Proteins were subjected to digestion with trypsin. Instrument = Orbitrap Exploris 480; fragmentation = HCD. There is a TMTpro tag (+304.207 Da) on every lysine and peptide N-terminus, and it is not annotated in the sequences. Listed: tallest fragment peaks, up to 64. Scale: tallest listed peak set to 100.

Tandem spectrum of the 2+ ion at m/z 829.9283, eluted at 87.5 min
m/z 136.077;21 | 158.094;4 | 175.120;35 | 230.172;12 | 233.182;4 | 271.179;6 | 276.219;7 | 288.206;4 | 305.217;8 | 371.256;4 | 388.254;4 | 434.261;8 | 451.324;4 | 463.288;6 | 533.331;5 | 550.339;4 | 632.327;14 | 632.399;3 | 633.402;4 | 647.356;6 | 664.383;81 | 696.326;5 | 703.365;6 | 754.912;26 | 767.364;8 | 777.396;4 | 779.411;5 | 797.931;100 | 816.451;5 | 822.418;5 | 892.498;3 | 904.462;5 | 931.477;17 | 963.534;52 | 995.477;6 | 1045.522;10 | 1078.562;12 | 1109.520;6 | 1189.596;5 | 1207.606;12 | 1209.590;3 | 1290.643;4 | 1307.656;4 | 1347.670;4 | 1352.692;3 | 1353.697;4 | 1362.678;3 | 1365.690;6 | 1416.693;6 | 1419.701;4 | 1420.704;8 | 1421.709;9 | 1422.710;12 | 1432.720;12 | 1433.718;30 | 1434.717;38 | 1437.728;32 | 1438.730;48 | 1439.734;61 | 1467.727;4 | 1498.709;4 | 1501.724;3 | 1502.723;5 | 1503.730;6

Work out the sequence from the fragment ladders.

The neutral mass is 1657.842 Da for the 2+ precursor at m/z 829.9283.

From the C-terminus, the y series, with water plus one proton (19.018) as its origin:
y1 175.120: +156.102 = R
y2 288.206: +113.086 = L/I
y4 550.339: +262.133 = a gap that may be V + Y (this step gives no order)
y5 664.383: +114.044 = N
y6 779.411: +115.028 = D
y7 892.498: +113.087 = L/I
y8 963.534: +71.036 = A
y9 1078.562: +115.028 = D
y10 1207.606: +129.044 = E
The gap from the last y ion to the whole peptide (MH+) is 451.24, which corresponds to M(+15.99) with the terminal +304.21

b series read N-terminus first; origin at a proton (1.007):
b 696.326: +695.319 = a gap, left open
b 767.364: +71.038 = A
b 995.477: +228.113 = a gap that may be D + L/I, or E + V, or M + P (this step gives no order)
b 1109.520: +114.043 = N

From these steps alone: M[+15.9949]EDALDN<gap 262.133>LR. L = Leu or Ile.

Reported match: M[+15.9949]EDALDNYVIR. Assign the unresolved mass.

The gap of 262.133 is YV, calculated 262.132.
The peptide's calculated mass is 1657.831 Da.

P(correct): 99%
What each peak is:
* 797.93 = p-CH4SO²⁺
* 664.38 = y5
* 963.53 = y8
* 175.12 = y1
* 136.08 = Imm-Y
* 931.48 = b6-CH4SO
* 632.33 = b3-CH4SO
* 1207.61 = y10
* 1078.56 = y9
* 1045.52 = b7-CH4SO
* 767.36 = b4
* 305.22 = tag ion
* 703.37 = b4-CH4SO
* 1109.52 = b7
* 995.48 = b6
* 271.18 = y2-NH3
* 647.36 = y5-NH3
* 1189.60 = y10-H2O
* 779.41 = y6
* 696.33 = b3
* 816.45 = b5-CH4SO
* 288.21 = y2
* 550.34 = y4
* 158.09 = y1-NH3
* 1307.66 = b9-CH4SO
* 892.50 = y7